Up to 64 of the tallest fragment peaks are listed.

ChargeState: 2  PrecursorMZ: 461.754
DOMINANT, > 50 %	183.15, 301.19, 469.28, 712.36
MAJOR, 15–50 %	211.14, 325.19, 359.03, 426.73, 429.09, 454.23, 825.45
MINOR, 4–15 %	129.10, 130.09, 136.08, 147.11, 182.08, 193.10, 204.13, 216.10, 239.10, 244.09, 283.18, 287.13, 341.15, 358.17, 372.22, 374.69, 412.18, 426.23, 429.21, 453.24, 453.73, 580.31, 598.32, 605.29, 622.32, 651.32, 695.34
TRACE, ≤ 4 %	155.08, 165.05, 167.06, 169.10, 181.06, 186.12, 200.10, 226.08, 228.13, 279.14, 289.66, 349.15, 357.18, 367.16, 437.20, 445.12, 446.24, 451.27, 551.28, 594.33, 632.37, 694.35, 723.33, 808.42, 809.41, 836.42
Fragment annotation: 147.11 is y1 +K, 204.13 is y2 +G, 301.19 is y3 +P, 372.22 is y4 +A, 469.28 is y5 +P, 598.32 is y6 +E, 712.36 is y7 +N, 825.45 is y8 +I, 211.14 is b2 +PI, 325.19 is b3 +N, 454.23 is b4 +E, 551.28 is b5 +P, 622.32 is b6 +A, 129.10 is y1-H2O, 130.09 is y1-NH3, 186.12 is y2-H2O, 283.18 is y3-H2O, 580.31 is y6-H2O, 694.35 is y7-H2O, 695.34 is y7-NH3, 808.42 is y8-NH3, 437.20 is b4-NH3, 605.29 is b6-NH3, 183.15 is a2, 426.23 is a4, 594.33 is a6, 453.24 is p-NH3^2+, 155.08 is int(PG), 169.10 is int(PA), 226.08 is int(NE-H2O), 228.13 is int(IN), 244.09 is int(NE), 341.15 is int(NEP), 357.18 is int(INE), 412.18 is int(NEPA)
Call: PINEPAPGK, 99%
Elemental formula: C41H67N11O13
Monoisotopic mass: 921.4920 Da
Bond coverage: 8 of 8
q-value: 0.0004
Source protein: 4-hydroxyphenylpyruvate dioxygenase (HPD, P32754)
Protein's organism: Homo sapiens
Precursor neutral mass: 921.493 Da
Order not fixed by the main ion series: none
Looks chimeric with: SQAAAQQGY, charge 2, m/z 462.21; its peaks: 182.08 is y1, 216.10 is b2, 239.10 is y2, 287.13 is b3, 358.17 is b4, 367.16 is y3, 429.21 is b5

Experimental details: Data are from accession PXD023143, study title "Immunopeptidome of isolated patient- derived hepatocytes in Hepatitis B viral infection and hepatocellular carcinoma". The biological material was derived from Homo sapiens. Sample conditions: extract: HLA-I bound peptides (immunoprecipitation). No enzymatic digestion preceded the measurement of these peptides. The measurements used Orbitrap Fusion Lumos as the mass spectrometer and HCD for fragmentation.